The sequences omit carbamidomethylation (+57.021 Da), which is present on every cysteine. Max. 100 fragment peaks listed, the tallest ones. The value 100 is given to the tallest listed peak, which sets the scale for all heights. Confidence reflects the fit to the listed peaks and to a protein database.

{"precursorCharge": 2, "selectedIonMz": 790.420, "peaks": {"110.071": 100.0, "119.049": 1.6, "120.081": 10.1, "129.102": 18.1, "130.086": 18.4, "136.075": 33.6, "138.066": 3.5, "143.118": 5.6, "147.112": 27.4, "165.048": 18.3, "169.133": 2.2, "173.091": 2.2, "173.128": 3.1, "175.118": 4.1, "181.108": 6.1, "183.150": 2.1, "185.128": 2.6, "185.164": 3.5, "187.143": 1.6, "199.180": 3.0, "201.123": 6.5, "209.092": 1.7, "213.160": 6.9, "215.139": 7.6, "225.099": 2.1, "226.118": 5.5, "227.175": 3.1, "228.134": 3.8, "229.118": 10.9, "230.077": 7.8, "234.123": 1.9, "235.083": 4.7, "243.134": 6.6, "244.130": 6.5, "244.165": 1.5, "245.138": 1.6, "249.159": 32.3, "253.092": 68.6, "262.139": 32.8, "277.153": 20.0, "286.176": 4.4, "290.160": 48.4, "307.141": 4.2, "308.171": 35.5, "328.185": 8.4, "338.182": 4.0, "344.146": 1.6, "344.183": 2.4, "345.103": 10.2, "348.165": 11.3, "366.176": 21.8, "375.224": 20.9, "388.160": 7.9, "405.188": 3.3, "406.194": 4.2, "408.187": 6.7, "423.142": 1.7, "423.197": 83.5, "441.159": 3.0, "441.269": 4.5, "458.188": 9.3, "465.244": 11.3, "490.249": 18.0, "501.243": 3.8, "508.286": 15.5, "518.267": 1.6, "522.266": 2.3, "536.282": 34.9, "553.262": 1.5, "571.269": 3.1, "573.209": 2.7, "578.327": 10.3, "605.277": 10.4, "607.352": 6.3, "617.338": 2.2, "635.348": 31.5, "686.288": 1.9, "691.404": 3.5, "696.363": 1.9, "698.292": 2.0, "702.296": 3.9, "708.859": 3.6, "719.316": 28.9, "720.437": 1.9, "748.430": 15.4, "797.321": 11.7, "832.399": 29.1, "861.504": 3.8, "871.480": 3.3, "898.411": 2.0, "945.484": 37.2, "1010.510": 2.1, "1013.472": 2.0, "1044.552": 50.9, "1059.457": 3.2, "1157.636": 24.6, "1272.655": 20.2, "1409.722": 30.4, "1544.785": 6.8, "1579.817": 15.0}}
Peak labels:
* 147.11 = y1
* 262.14 = y2
* 375.22 = y3
* 490.25 = y4
* 605.28 = y5
* 719.32 = y6
* 832.40 = y7
* 1044.55 = y9
* 1157.64 = y10
* 1272.66 = y11
* 1409.72 = y12
* 308.17 = b3
* 423.20 = b4
* 536.28 = b5
* 748.43 = b7
* 129.10 = y1-18
* 130.09 = y1-17
* 244.13 = y2-18
* 702.30 = y6-17
* 408.19 = y7-17^2
* 696.36 = y12-18^2
* 290.16 = b3-18
* 405.19 = b4-18
* 518.27 = b5-18
* 708.86 = b13-17^2
* 143.12 = a2
* 508.29 = a5
* 720.44 = a7
* 1579.82 = precursor
* 185.16 = int. IV-28
* 199.18 = int. II-28
* 201.12 = int. DI-28
* 213.16 = int. IV
* 225.10 = int. HD-28
* 227.18 = int. II
* 228.13 = int. IN
* 229.12 = int. DI
* 230.08 = int. ND
* 253.09 = int. HD
* 344.15 = int. DDL
* 345.10 = int. NDD
* 366.18 = int. IHD
* 441.27 = int. DIIV
* 458.19 = int. INDD
* 110.07 = immonium H
Best match: GIHDIIVINDDLDK
Assignment confidence: possible, 40%
Lower-ranked matches: GIHDIIIVNDDLDK (unlikely, 35%)
The peaks leave doubt about the order of one residue pair.
Measured neutral mass: 1578.825 Da

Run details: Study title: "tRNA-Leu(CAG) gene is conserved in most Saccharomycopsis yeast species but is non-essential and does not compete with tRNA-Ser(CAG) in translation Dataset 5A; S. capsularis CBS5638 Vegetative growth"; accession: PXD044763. The biological material was derived from Saccharomycopsis capsularis. Conditions of this sample: strain: CBS5638; material: cells; time: 3 days (vegetative growth); medium: YPD agar. The digestion used trypsin. The measurements were made on Q Exactive. Fragments with a clear isotope pattern were recalculated as singly charged ions.